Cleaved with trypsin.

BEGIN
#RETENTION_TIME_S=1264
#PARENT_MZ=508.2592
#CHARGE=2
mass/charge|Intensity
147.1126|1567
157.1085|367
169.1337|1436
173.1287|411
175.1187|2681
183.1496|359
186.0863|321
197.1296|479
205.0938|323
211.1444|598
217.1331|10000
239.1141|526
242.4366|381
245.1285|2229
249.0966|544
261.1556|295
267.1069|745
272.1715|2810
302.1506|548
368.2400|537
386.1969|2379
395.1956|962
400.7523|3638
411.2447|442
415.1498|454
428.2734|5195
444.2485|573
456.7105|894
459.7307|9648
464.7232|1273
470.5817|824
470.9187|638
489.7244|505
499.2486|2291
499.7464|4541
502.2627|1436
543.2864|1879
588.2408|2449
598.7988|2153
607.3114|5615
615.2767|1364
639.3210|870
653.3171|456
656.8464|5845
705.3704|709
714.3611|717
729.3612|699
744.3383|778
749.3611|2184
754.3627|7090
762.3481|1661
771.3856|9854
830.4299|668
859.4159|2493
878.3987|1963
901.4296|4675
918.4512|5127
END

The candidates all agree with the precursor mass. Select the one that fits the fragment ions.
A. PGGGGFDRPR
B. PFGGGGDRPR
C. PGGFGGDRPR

B; PFGGGGDRPR. Series b and y, matched ions: 7 for A, 12 for B and 7 for C.

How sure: almost certain, 99%
Assigned peaks:
175.1187 → y(1)
272.1715 → y(2)
428.2734 → y(3)
714.3611 → y(7)
771.3856 → y(8)
386.1969 → y(8)^2+
918.4512 → y(9)
459.7307 → y(9)^2+
245.1285 → b(2)
302.1506 → b(3)
588.2408 → b(7)
744.3383 → b(8)
157.1085 → y(1)-H2O
411.2447 → y(3)-NH3
754.3627 → y(8)-NH3
901.4296 → y(9)-NH3
217.1331 → a(2)
499.2486 → precursor-H2O^2+
499.7464 → precursor-NH3^2+